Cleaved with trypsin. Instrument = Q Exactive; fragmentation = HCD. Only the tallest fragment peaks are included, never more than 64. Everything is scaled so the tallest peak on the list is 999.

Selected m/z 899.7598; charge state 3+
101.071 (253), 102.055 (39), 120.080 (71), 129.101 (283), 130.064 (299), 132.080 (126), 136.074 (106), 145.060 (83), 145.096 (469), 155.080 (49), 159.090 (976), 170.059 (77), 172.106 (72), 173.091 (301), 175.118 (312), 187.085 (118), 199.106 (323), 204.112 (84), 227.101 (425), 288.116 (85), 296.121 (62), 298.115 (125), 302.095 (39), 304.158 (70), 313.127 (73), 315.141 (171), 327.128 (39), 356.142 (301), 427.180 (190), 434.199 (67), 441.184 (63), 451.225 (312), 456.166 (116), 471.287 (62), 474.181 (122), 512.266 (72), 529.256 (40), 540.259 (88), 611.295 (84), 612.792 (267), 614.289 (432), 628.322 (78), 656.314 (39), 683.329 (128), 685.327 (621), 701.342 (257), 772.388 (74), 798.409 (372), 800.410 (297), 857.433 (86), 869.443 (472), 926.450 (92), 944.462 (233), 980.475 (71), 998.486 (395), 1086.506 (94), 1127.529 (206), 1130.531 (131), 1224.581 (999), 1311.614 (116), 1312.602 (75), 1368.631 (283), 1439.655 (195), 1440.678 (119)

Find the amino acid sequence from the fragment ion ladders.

A precursor at m/z 899.7598 with charge 3+ means a neutral mass of 2696.258 Da.

y fragments, read from the C-terminus, starting with one water and one proton (19.018):
y1 175.118: +156.100 = R
y2 304.158: +129.040 = E
y3 451.225: +147.067 = F
y4 614.289: +163.064 = Y
y5 685.327: +71.038 = A
y6 798.409: +113.082 = L/I
y7 869.443: +71.034 = A
y8 998.486: +129.043 = E
y9 1127.529: +129.043 = E
y10 1224.581: +97.052 = P
y11 1311.614: +87.033 = S
y12 1368.631: +57.017 = G
y13 1439.655: +71.024 = A
Going from the last y ion to the whole peptide (MH+): 1257.61 = an unresolved gap

b ladder (N-terminus first), start = proton (1.007):
b2 173.091: +172.084 = maybe A + T; order not shown
b3 288.116: +115.025 = D
b 474.181: +186.065 = maybe W, or A + D, or E + G; order not shown
b 701.342: +227.161 = maybe K + V; order not shown
b 800.410: +99.068 = V
b 857.433: +57.023 = G
b 944.462: +87.029 = S
b 1130.531: +186.069 = W

b 1130.531 plus y 1439.655 differs from the neutral mass plus two protons by 128.09 = Q

Combined: (172.084 Da)D(186.065 Da)(227.161 Da)VGSWQAGSPEEALAYFER. These steps give only the mass of each gap. Read L as L or I.

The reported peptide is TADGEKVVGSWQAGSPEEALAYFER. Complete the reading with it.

The gap of 172.084 is TA, calculated 172.085.
The gap of 186.065 is GE, calculated 186.064.
The gap of 227.161 is KV, calculated 227.163.
The whole peptide comes to 2696.272 Da, against 2696.258 measured.

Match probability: 0.99
Fragment assignments:
101.071	Q immonium
102.055	E immonium
120.080	F immonium
136.074	Y immonium
145.060	internal-GS
145.096	a(2)
155.080	b(2)-H2O
159.090	W immonium
173.091	b(2)
175.118	y(1)
199.106	internal-PE-CO
227.101	internal-PE
288.116	b(3)
302.095	internal-DGE
304.158	y(2)
315.141	internal-WQ
327.128	b(4)-H2O
356.142	internal-PEE
427.180	internal-PEEA
434.199	y(3)-NH3
451.225	y(3)
456.166	b(5)-H2O
474.181	b(5)
540.259	internal-PEEAL
611.295	internal-PEEALA
612.792	y(10)(2+)
614.289	y(4)
656.314	y(11)(2+)
683.329	b(7)-H2O
685.327	y(5)
701.342	b(7)
798.409	y(6)
800.410	b(8)
857.433	b(9)
869.443	y(7)
926.450	b(10)-H2O
944.462	b(10)
980.475	y(8)-H2O
998.486	y(8)
1127.529	y(9)
1130.531	b(11)
1224.581	y(10)
1311.614	y(11)
1312.602	b(13)-NH3
1368.631	y(12)
1439.655	y(13)